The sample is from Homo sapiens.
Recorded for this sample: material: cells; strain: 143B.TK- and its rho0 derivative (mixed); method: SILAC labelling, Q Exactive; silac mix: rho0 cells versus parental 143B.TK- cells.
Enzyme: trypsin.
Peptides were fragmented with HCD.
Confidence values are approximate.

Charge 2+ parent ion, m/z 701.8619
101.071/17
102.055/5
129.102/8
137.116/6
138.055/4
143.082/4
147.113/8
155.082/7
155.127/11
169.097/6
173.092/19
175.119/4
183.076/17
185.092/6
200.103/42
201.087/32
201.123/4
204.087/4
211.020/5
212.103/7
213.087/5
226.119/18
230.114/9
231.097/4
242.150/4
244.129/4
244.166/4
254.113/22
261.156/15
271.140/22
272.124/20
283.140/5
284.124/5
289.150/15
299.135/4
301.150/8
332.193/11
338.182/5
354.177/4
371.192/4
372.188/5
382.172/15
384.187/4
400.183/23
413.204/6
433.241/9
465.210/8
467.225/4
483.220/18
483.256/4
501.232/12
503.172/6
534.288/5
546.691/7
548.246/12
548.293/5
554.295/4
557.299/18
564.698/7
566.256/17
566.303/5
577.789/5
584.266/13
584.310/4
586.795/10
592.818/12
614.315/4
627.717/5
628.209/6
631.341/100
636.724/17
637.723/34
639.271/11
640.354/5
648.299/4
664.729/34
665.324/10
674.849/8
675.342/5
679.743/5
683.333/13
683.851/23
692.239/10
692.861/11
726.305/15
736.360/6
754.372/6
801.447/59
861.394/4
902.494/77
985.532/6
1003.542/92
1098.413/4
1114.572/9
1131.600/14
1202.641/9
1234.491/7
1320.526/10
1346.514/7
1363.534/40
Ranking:
* EAAQTTVAPTTANK | 99%
Elemental formula: C58H99N17O23 | Error: -0.5 ppm | Cleavages seen: 11 of 13 | Species: Homo sapiens | Observed mass: 1401.709 Da | Stretches of unproven order: E1-A2, V7-A8
Assignments: 101.07 is imm. Q; 102.06 is a1; 129.10 is y1-H2O; 143.08 is int AA; 147.11 is y1; 169.10 is int AP; 173.09 is a2; 183.08 is b2-H2O; 200.10 is int AQ; 201.09 is b2; 201.12 is int TV; 212.10 is int QT-H2O; 230.11 is int QT; 244.13 is a3; 254.11 is b3-H2O; 261.16 is y2; 271.14 is int AAQ; 272.12 is b3; 283.14 is int AQT-H2O; 301.15 is int AQT; 332.19 is y3; 371.19 is int APTT; 372.19 is a4; 382.17 is b4-H2O; 400.18 is b4; 433.24 is y4; 483.22 is b5-H2O; 501.23 is b5; 534.29 is y5; 557.30 is y11-H2O^2+; 566.30 is y11^2+; 584.27 is b6-H2O; 592.82 is y12-H2O^2+; 614.32 is y6-NH3; 631.34 is y6; 683.33 is b7-H2O; 692.86 is parent-H2O^2+; 754.37 is b8-H2O; 801.45 is y8; 902.49 is y9; 985.53 is y10-H2O; 1003.54 is y10; 1114.57 is y11-NH3; 1131.60 is y11; 1202.64 is y12